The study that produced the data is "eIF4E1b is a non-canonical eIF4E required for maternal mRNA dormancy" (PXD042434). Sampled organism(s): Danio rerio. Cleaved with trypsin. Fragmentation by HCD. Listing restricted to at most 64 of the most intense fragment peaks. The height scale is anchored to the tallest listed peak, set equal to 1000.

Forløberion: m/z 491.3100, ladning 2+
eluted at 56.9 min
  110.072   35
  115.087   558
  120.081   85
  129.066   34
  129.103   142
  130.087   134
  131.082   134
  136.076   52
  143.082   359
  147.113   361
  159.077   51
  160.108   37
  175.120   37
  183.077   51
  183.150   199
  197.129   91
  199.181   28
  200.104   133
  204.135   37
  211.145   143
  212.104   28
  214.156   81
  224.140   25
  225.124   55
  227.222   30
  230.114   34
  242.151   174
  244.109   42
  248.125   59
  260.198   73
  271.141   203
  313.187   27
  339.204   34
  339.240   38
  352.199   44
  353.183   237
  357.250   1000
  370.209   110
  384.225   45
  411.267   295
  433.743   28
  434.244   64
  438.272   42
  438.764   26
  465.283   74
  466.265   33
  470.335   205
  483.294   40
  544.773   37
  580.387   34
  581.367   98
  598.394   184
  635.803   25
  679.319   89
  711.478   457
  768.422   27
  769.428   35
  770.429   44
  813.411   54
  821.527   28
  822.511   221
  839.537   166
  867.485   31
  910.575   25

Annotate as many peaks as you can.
{"y1 +K": 147.113, "y2 +I": 260.198, "y3 +P": 357.250, "y4 +I": 470.335, "y5 +Q": 598.394, "y6 +L": 711.478, "y7 +Q": 839.537, "y8 +A": 910.575, "b2 +AA": 143.082, "b3 +Q": 271.141, "b4 +L": 384.225, "y1-H2O": 129.103, "y1-NH3": 130.087, "y3-H2O": 339.240, "y5-NH3": 581.367, "y7-NH3": 822.511, "a2": 115.087, "internal IP-CO": 183.150, "internal AQ": 200.104, "internal IP": 211.145, "internal QL-CO": 214.156, "internal QL": 242.151, "internal AQL": 313.187, "internal QIP": 339.204, "internal QLQ": 370.209, "internal QLQI": 483.294}

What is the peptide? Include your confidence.
AAQLQIPIK
Estimated probability: 0.99

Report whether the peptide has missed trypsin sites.
There are none.

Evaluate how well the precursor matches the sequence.
m/z calculated: 491.3082. Resulting error: +3.6 ppm.

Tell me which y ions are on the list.
y1, y2, y3, y4, y5, y6, y7 and y8.

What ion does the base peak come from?
m/z 357.250 is identified as y3, representing the last 3 residues (PIK), charge 1+.